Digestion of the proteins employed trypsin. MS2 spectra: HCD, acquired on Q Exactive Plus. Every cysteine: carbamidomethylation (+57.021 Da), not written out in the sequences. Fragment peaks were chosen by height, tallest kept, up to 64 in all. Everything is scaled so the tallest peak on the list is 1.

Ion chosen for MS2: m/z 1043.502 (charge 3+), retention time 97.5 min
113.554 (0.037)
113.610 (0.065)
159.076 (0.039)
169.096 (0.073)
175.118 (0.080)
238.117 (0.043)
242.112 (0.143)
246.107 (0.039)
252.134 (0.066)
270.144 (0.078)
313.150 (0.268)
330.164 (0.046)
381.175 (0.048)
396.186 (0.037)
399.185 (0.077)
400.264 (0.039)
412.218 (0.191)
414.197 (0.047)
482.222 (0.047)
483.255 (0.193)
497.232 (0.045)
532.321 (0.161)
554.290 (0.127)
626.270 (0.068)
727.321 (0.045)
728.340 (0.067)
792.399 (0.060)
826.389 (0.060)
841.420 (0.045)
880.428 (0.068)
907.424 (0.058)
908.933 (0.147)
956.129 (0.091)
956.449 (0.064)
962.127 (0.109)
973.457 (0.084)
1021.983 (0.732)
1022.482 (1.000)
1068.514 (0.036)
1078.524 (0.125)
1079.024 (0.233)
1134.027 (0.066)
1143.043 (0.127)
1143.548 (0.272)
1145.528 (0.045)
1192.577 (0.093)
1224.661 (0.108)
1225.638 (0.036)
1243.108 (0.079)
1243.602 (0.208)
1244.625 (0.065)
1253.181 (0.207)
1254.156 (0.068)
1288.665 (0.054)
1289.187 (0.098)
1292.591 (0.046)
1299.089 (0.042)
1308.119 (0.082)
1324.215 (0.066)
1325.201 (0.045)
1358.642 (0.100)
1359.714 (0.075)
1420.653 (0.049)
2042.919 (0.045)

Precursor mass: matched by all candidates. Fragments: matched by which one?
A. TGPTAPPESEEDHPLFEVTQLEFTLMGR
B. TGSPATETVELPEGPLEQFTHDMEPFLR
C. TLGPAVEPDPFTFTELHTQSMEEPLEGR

B, namely TGSPATETVELPEGPLEQFTHDMEPFLR.

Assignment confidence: almost certain, 99%
Explained peaks: {"y1 +R": 175.118, "y4 +PFL": 532.321, "y6 +ME": 792.399, "y7 +D": 907.424, "y9 +TH": 1145.528, "y10 +F": 1292.591, "y11 +Q": 1420.653, "y14++ +PLE": 880.428, "y15++ +G": 908.933, "y17 +PE": 2042.919, "y17++": 1021.983, "y18++ +L": 1078.524, "y19++ +E": 1143.043, "y20++ +V": 1192.577, "y21++ +T": 1243.108, "b2 +TG": 159.076, "b3 +S": 246.107, "b5 +PA": 414.197, "b10": 973.457, "b24++": 1299.089, "y19-H2O++": 1134.027, "b5-H2O": 396.186, "b6-H2O": 497.232, "b7-H2O": 626.270, "b8-H2O": 727.321, "b9-H2O": 826.389, "b11-H2O": 1068.514, "int. GSP": 242.112, "int. PAT-H2O": 252.134, "int. PAT": 270.144, "int. GSPA": 313.150, "int. ETV": 330.164, "int. PEGP": 381.175, "int. PATE": 399.185, "y17++ isotope": 1022.482, "y18++ isotope": 1079.024, "y19++ isotope": 1143.548, "y21++ isotope": 1243.602}